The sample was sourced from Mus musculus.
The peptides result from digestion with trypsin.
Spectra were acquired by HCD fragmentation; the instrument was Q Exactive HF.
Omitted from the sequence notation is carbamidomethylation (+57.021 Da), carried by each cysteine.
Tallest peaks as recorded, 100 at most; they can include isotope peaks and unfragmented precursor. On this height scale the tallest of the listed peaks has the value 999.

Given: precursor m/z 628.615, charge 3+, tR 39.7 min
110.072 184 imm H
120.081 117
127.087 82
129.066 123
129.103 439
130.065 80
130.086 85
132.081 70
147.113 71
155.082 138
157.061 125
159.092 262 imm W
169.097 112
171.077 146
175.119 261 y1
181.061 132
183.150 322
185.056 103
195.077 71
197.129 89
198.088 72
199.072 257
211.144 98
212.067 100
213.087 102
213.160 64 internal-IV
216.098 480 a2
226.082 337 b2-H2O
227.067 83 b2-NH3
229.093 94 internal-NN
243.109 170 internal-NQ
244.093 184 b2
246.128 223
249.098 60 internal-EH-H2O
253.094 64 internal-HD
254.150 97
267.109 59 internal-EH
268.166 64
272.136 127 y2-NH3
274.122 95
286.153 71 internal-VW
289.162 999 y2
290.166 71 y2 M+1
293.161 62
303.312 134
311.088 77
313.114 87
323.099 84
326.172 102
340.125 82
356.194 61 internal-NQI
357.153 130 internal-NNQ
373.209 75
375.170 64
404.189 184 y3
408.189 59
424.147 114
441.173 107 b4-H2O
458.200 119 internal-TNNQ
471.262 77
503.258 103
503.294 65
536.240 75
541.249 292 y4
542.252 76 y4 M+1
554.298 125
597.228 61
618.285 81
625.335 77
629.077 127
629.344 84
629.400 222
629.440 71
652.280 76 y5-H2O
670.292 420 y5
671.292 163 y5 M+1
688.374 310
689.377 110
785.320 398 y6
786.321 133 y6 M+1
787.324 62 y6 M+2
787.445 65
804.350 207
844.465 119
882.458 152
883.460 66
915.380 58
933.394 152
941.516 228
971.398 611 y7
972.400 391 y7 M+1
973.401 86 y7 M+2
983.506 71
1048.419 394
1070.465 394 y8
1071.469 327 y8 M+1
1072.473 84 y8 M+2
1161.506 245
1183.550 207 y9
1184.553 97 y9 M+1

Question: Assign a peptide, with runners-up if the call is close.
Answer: NETNNQIVWDEHDNR [0.99]

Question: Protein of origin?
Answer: Tektin-2 (Tekt2, Q922G7), residues 47 to 61.

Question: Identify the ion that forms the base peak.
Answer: m/z 289.162 corresponds to y2, i.e. the last 2 residues (NR), charge 1+.

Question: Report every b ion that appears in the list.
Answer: b2.